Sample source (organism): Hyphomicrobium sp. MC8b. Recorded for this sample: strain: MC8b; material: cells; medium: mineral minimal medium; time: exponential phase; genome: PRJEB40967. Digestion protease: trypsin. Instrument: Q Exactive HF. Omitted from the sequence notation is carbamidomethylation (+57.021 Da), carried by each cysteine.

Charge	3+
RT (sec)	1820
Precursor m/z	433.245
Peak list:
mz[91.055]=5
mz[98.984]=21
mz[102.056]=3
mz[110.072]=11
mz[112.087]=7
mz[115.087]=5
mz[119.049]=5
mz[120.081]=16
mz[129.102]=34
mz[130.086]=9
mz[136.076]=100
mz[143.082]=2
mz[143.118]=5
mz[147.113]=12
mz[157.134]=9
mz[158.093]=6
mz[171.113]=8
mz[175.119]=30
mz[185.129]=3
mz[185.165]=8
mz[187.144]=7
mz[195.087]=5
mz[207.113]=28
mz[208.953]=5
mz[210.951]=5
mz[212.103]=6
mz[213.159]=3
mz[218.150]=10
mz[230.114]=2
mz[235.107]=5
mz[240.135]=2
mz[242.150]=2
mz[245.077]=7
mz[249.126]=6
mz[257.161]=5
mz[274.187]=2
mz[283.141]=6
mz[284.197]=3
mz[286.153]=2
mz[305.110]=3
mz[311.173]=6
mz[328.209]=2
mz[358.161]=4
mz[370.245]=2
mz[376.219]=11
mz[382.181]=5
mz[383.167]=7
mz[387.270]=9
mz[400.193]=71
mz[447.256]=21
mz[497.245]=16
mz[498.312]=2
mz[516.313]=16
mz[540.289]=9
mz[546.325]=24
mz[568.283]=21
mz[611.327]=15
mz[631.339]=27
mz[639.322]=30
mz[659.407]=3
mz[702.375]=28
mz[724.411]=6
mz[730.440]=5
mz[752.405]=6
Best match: RAGDPAAIVAASAK
Confidence: very high, 99%
Mods: none
Molecular formula: C55H96N18O18
Monoisotopic mass: 1296.7150 Da
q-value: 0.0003
Protein: UDP-glucose 4-epimerase (HYPDE_36898, N0BF52)
Observed mass: 1296.713 Da
Order not fixed by the main ion series: R1-D4, A11-S12
Peak labels: imm(R-NH3) at 112.09, y1-H2O at 129.10, y1-NH3 at 130.09, y1 at 147.11, int. AAS-H2O at 212.10, y2 at 218.15, int. AAS at 230.11, int. PAA at 240.14, int. VAA at 242.15, b5²⁺ at 249.13, int. AIV at 284.20, y4 at 376.22, b4-H2O at 382.18, b4-NH3 at 383.17, b4 at 400.19, y5 at 447.26, b5 at 497.25, a6 at 540.29, y6 at 546.33, b6 at 568.28, a7 at 611.33, b7 at 639.32, y7 at 659.41, a8 at 724.41, y8 at 730.44, b8 at 752.41